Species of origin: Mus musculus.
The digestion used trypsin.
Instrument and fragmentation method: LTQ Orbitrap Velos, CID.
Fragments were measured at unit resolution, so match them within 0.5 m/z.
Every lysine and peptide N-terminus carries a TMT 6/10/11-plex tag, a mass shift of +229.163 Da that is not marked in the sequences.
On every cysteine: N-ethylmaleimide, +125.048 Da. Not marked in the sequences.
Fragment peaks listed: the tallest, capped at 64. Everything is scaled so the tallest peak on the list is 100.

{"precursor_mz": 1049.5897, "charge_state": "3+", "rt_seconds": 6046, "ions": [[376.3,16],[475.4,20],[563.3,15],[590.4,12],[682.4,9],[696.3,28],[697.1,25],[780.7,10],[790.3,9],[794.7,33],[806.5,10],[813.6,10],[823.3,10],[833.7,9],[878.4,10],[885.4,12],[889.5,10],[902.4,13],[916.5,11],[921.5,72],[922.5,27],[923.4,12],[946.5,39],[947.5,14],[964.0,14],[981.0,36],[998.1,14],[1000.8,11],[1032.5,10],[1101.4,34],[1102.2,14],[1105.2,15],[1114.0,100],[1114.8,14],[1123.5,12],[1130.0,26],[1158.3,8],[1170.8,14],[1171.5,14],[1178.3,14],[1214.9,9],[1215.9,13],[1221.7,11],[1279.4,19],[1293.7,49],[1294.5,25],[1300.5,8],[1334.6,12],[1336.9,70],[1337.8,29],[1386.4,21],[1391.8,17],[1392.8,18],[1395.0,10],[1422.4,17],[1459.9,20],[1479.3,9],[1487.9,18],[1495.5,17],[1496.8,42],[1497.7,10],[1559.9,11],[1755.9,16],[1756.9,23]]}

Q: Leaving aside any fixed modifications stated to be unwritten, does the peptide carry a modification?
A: No modifications to list.

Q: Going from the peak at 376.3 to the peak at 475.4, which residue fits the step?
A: The step is 99.1; valine (V) has residue mass 99.1 and matches it.

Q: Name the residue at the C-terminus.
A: K, that is, lysine.

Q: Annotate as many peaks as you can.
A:
376.3,y1
475.4,y2
590.4,y3
780.7,y12^2
794.7,b11^2
806.5,b6
823.3,b12^2
878.4,y14^2
889.5,y6
916.5,b13^2
921.5,b7
922.5,b7 M+1
946.5,y7
947.5,y7 M+1
981.0,b14^2
1101.4,b16^2
1114.0,y16^2
1130.0,b17^2
1158.3,b18^2
1171.5,y17^2
1214.9,b19^2
1279.4,b20^2
1336.9,b21^2
1386.4,b22^2
1391.8,b9
1392.8,b9 M+1
1559.9,y12
1755.9,y14

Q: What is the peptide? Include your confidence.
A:
1. SSTGLMDIKPVGWEQIGGLEDVK | confident

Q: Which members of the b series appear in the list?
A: b6, b7, b9, b11, b12, b13, b14, b16, b17, b18, b19, b20, b21 and b22.

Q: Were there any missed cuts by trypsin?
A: The peptide contains none.

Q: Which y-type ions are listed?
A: y1, y2, y3, y6, y7, y12, y14, y16 and y17.